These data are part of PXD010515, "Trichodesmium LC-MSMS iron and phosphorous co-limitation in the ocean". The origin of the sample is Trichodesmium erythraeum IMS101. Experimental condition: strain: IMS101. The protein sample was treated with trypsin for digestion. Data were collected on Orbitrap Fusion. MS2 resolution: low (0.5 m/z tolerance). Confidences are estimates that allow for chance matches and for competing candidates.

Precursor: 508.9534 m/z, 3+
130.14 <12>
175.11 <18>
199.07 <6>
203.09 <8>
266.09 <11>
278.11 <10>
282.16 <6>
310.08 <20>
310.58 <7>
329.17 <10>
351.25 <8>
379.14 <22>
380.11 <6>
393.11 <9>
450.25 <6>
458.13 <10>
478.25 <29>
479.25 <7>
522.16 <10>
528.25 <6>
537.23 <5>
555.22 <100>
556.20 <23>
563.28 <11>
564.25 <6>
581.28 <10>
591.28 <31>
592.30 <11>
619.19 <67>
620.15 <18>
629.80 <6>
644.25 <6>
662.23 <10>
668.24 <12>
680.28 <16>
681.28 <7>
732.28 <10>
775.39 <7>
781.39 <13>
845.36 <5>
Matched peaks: 175.11 is y1 | 199.07 is b4^2 | 203.09 is b2 | 282.16 is b3-H2O | 310.08 is y5^2 | 379.14 is b4-H2O | 380.11 is b4-H2O iso1 | 393.11 is y3 | 450.25 is b5-H2O | 522.16 is y4 | 563.28 is b6-H2O | 564.25 is b6-H2O iso1 | 581.28 is b6 | 619.19 is y5 | 620.15 is y5 iso1 | 662.23 is y12^2 or b7-H2O | 680.28 is b7 | 681.28 is b7 iso1 | 732.28 is y6 | 775.39 is b8-H2O | 845.36 is y7
Putative peptide: TTPPAIVLLPEAM(ox)R
Est. probability: 99%
Taxon: Trichodesmium erythraeum
Observed mass: 1523.838 Da
Order taken from the database: A5-I6, A12-M13